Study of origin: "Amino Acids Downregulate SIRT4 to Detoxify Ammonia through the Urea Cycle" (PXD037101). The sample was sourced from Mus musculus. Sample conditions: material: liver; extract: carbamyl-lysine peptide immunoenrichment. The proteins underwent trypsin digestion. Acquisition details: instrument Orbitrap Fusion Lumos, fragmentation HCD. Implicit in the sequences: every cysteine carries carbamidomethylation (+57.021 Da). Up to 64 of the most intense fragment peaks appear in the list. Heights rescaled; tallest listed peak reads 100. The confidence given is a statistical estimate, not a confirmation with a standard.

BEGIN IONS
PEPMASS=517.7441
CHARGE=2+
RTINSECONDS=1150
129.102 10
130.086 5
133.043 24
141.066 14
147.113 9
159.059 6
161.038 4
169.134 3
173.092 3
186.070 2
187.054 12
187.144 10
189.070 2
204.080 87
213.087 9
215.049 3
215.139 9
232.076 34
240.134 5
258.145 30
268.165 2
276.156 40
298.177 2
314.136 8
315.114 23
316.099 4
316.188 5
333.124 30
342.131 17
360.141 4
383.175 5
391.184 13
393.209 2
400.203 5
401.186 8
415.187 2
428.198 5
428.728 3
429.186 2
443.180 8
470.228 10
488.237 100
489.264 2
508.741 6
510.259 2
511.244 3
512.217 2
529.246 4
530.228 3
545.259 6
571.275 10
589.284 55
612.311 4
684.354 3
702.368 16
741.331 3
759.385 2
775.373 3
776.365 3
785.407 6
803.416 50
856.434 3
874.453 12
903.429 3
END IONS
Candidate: CATITPDEK
Posterior probability: 0.99
Modifications: only the fixed ones
Theoretical neutral mass: 1033.4750 Da
Precursor mass error: -1.3 ppm
Explained intensity: 85%
Source protein: Isocitrate dehydrogenase [NADP] cytoplasmic (Idh1, O88844)
Residues: 73-81
Observed mass: 1033.474 Da
Order not fixed by the main ion series: none
Labelled peaks: 129.102 (y1-H2O), 130.086 (y1-NH3), 133.043 (a1), 147.113 (y1), 173.092 (internal-AT), 187.144 (internal-TI-CO), 204.080 (a2), 213.087 (internal-PD), 215.139 (internal-TI), 232.076 (b2), 258.145 (y2-H2O), 276.156 (y2), 298.177 (internal-TIT-H2O), 314.136 (internal-TPD), 315.114 (b3-H2O), 316.188 (internal-TIT), 333.124 (b3), 342.131 (internal-PDE), 391.184 (y3), 393.209 (y7-H2O^2), 428.198 (b4-H2O), 428.728 (y8-H2O^2), 443.180 (internal-TPDE), 470.228 (y4-H2O), 488.237 (y4), 508.741 (precursor-H2O^2), 529.246 (b5-H2O), 571.275 (y5-H2O), 589.284 (y5), 684.354 (y6-H2O), 702.368 (y6), 741.331 (b7-H2O), 785.407 (y7-H2O), 803.416 (y7), 874.453 (y8)